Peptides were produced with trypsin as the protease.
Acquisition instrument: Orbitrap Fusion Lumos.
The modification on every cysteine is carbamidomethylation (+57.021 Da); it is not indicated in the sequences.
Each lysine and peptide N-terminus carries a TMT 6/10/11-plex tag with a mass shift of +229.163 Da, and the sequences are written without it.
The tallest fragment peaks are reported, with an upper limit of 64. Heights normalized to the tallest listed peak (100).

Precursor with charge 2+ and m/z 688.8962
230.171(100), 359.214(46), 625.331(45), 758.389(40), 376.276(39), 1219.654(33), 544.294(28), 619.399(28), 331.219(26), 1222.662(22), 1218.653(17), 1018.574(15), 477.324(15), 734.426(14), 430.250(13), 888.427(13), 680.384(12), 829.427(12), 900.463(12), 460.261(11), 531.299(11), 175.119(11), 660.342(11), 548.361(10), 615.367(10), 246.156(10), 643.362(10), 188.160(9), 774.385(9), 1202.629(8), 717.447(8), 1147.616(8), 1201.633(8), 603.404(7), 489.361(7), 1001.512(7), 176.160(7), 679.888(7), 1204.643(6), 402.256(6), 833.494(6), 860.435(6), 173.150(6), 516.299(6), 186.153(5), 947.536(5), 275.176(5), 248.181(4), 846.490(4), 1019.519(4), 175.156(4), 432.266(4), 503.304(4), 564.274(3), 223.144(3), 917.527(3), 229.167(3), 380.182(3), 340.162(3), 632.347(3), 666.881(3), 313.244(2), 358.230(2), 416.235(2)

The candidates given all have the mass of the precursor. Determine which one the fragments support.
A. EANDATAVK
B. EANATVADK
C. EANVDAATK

Best fit: C
Count of matched b and y ions: 8 for A, 8 for B and 16 for C.

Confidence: 0.99
Fragment assignments:
cleaved tag	230.171
a1	331.219
b1	359.214
y1	376.276
a2	402.256
b2	430.250
y2	477.324
a3	516.299
b3	544.294
y3	548.361
a4	615.367
y4	619.399
b4	643.362
prec-H2O++	679.888
prec-NH3++	680.384
y5	734.426
b5	758.389
b6	829.427
y6	833.494
b7	900.463
y7	947.536
b8	1001.512
y8	1018.574